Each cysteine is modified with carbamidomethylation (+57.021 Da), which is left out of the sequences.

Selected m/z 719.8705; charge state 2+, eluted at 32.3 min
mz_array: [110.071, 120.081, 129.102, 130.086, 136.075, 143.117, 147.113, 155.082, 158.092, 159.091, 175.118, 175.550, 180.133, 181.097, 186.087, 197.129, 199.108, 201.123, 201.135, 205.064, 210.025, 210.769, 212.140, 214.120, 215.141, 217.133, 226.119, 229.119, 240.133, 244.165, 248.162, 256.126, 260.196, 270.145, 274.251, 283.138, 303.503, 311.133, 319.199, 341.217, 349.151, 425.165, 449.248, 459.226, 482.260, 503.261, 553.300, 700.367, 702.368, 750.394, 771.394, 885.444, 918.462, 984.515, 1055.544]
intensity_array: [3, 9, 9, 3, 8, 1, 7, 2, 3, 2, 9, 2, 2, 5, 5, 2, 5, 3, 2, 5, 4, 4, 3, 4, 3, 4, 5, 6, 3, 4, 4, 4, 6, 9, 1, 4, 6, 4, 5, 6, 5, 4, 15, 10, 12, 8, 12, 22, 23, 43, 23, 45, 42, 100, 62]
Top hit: ANPTAVNAFAYATK
Confidence: 99%
Could also be: none close
Modifications: none; Formula: C65H99N17O20; Monoisotopic mass: 1437.7252 Da; Precursor error: +0.8 ppm; Matched intensity: 59%; Backbone bonds with an ion: 12 of 13; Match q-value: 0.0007; Precursor neutral mass: 1437.726 Da; Cleavage: one end was not made by the enzyme; Order not shown by the fragments: A1-N2
Annotated peaks:
- 147.113: y1
- 248.162: y2
- 319.199: y3
- 482.260: y4
- 553.300: y5
- 700.367: y6
- 771.394: y7
- 885.444: y8
- 984.515: y9
- 1055.544: y10
- 186.087: b2
- 283.138: b3
- 129.102: y1-H2O
- 130.086: y1-NH3
- 158.092: a2
- 181.097: int(PT-H2O)
- 199.108: int(PT)
- 214.120: int(VN)
- 270.145: int(PTA)
- 120.081: immonium F
- 136.075: immonium Y

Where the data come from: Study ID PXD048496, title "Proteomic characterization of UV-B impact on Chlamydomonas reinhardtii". The sample was prepared from Chlamydomonas reinhardtii. The sample: material: cells, membrane-enriched pellet; treatment: control (UV-B blocked); time: 16 h; medium: High Salt Medium. The digestion used trypsin. Acquisition instrument: Q Exactive HF.